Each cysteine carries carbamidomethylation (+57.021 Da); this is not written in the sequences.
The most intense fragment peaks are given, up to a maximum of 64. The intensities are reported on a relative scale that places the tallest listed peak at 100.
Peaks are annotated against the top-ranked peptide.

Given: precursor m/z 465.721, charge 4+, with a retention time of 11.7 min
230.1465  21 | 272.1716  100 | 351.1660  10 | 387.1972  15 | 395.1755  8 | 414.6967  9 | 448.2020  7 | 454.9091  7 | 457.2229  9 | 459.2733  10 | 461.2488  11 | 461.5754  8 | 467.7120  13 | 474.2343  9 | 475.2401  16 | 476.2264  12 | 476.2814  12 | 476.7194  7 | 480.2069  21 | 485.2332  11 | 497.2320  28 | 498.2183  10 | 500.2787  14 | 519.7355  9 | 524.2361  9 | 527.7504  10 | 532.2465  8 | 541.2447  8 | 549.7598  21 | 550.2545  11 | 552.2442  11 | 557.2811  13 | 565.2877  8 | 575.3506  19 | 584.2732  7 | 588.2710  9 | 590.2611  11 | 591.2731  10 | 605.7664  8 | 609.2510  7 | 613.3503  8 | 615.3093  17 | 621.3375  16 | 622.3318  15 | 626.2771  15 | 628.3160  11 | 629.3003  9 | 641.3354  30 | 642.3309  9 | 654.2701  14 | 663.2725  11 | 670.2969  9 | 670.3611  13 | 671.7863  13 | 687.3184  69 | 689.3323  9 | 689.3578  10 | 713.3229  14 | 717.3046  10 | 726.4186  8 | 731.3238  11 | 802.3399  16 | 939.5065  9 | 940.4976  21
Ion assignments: 272.1716 [y2+], 387.1972 [y3+], 485.2332 [b8-H2O++], 497.2320 [b4-H2O+], 498.2183 [b4-NH3+], 500.2787 [y4+], 549.7598 [b9-H2O++], 550.2545 [b9-NH3++], 565.2877 [y9++], 615.3093 [y5+], 626.2771 [b5-H2O+], 671.7863 [b11-H2O++], 713.3229 [b6-H2O+], 731.3238 [b6+]
Peptide call: EQKEESKQEEDIDPR (90%)
Formula: C75H122N22O33; Calculated mass: 1858.8545 Da; Cleavages seen: 5 of 14; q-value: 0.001

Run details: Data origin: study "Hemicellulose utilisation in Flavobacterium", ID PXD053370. The sample material stems from Flavobacterium sp. F52. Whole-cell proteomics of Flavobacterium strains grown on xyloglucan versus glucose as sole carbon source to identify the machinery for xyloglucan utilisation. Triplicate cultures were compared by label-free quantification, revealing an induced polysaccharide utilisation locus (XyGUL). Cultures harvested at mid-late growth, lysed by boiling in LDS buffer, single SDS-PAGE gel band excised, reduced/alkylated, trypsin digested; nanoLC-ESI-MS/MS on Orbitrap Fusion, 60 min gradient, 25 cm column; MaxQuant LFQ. Sample details: strain: DSM2064 (UW101); material: whole cells; medium: minimal A medium with glucose. For digestion, trypsin was used. Measurements were performed with Orbitrap Fusion as the instrument.